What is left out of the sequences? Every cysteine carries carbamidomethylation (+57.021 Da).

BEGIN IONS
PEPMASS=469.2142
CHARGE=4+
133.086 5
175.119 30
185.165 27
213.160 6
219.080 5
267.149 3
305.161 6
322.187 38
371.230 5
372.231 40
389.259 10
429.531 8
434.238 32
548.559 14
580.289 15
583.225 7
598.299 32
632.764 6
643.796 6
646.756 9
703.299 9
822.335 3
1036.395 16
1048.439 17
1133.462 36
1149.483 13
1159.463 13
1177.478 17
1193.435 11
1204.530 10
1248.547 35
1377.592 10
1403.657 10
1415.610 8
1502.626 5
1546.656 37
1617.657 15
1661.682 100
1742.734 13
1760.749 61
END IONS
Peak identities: y1 175.119; a2 185.165; b2 213.160; y2-NH3 305.161; y2 322.187; y4-H2O 580.289; y4 598.299; y13-H2O^2 822.335; a10 1149.483; b10-H2O 1159.463; b10 1177.478; y11 1415.610; y12 1546.656; y13 1661.682; y14-H2O 1742.734; y14 1760.749
Shortlist:
- LVDMESSYLTVEFFR with a calcium ion in place of two protons (+37.947 Da); the site is not settled (confidence 0.90)
Protein's organism: Arabidopsis thaliana | Precursor neutral mass: 1872.828 Da

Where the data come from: The biological material was derived from Arabidopsis thaliana. Sample details: strain: Col-0; material: root; treatment: biotin 150 µM, 1 h; extract: streptavidin pull-down of biotinylated proteins. Proteins were proteolysed with trypsin. Instrument: Q Exactive HF. Fragment m/z values are singly charged equivalents where a charge could be assigned, and as recorded otherwise.